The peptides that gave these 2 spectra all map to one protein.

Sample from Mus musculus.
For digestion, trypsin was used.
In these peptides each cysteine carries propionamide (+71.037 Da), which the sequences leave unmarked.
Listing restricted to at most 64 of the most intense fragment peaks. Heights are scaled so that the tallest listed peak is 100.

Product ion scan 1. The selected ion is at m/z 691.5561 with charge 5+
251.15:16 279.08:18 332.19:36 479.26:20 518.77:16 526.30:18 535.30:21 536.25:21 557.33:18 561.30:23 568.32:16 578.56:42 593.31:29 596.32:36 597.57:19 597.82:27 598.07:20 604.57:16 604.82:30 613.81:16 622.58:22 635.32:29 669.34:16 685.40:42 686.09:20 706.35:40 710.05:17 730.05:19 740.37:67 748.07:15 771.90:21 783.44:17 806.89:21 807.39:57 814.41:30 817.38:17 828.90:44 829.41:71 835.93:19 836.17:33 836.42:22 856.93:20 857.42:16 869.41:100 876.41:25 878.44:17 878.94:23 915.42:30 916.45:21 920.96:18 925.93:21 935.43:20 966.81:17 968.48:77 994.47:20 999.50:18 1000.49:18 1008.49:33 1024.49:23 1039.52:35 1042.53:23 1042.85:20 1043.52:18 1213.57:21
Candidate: ISKEVLADRPLFPHVLCHNCAVEFNFGQK, 99%
Assigned peaks:
- 332.19: y3
- 479.26: y4
- 535.30: b14 3+
- 557.33: b5
- 568.32: b15 3+
- 593.31: y5
- 685.40: b12 2+
- 740.37: y6
- 869.41: y7
- 876.41: y14 2+
- 925.93: y15 2+
- 968.48: y8
- 994.47: y16 2+
- 999.50: y25 3+
- 1039.52: y9
- 1042.53: y26 3+
- 1213.57: y10

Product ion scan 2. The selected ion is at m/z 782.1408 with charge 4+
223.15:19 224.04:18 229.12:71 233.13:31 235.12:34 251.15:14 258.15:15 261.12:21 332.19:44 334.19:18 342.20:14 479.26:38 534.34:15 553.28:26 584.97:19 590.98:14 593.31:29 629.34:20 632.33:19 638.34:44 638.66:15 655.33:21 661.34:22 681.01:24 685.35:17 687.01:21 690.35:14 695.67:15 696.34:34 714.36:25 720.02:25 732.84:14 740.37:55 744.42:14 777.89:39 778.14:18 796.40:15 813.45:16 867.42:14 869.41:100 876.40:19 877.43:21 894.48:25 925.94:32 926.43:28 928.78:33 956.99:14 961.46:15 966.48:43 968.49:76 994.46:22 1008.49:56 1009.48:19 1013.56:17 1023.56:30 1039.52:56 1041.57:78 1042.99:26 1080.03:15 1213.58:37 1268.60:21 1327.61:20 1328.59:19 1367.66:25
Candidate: EVLADRPLFPHVLCHNCAVEFNFGQK, 99%
Assigned peaks:
- 229.12: b2
- 235.12: internal-PH
- 258.15: y2-NH3
- 332.19: y3
- 334.19: internal-PHV
- 342.20: b3
- 479.26: y4
- 593.31: y5
- 629.34: b11-H2O 2+
- 638.34: b11 2+
- 695.67: y17 3+
- 696.34: b17 3+
- 720.02: b18 3+
- 732.84: y12 2+
- 740.37: y6
- 744.42: b13 2+
- 777.89: precursor-NH3 4+
- 778.14: precursor-NH3 4+ isotope
- 869.41: y7
- 876.40: y14 2+
- 925.94: y15 2+
- 928.78: y23 3+
- 956.99: b16 2+
- 966.48: y24 3+
- 968.49: y8
- 994.46: y16 2+
- 1023.56: b9-H2O
- 1039.52: y9
- 1041.57: b9
- 1042.99: y17 2+
- 1213.58: y10
- 1327.61: y11

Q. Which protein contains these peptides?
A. Heterogeneous nuclear ribonucleoprotein U (Hnrnpu, Q8VEK3).

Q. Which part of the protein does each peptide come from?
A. ISKEVLADRPLFPHVLCHNCAVEFNFGQK (410-438), EVLADRPLFPHVLCHNCAVEFNFGQK (413-438).

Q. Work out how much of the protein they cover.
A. The protein has 800 residues and they cover 29 of them (4%).